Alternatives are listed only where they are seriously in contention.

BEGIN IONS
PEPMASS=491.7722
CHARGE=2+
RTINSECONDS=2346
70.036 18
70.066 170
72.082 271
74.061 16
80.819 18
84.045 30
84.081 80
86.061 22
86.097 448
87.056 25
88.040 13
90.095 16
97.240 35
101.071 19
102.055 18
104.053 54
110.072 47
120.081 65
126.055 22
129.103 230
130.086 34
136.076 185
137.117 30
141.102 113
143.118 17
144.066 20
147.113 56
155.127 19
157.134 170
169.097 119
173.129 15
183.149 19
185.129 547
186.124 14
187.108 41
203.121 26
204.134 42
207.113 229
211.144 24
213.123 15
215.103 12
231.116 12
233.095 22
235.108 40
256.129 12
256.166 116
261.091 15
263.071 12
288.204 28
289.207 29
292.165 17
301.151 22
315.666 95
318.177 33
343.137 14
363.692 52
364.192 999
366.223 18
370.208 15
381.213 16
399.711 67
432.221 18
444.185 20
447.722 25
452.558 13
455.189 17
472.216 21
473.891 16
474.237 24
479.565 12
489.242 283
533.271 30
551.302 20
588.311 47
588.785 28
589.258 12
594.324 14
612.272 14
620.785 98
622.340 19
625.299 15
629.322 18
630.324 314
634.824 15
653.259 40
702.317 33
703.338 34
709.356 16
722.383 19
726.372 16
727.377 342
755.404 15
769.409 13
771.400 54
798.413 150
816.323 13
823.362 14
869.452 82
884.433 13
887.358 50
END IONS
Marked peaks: 370.208 [y3 +GQR(+10.01)] | 533.271 [y4 +Y] | 630.324 [y5 +P] | 315.666 [y5++] | 727.377 [y6 +P] | 364.192 [y6++] | 399.711 [y7++ +A] | 869.452 [y8 +A] | 185.129 [b2 +IA] | 256.166 [b3 +A] | 798.413 [b8] | 157.134 [a2] | 141.102 [internal AP-CO] | 169.097 [internal AP] | 70.066 [immonium P] | 84.045 [immonium Q-NH3] | 86.097 [immonium L/I] | 101.071 [immonium Q] | 136.076 [immonium Y]
Top hit: IAAPPYGQR(+10.01)
Reliability: very high
Measured neutral mass: 981.530 Da
Order not fixed by the main ion series: G7-Q8

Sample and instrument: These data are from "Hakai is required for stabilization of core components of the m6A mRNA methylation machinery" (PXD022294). Species of origin: Drosophila melanogaster. Sample details: strain: S2R+; material: cells; silac mix: Hakai knockdown (heavy) vs lacZ control knockdown (light), forward. Enzymatic digestion was performed using trypsin. Run on Q Exactive Plus, fragmented with HCD.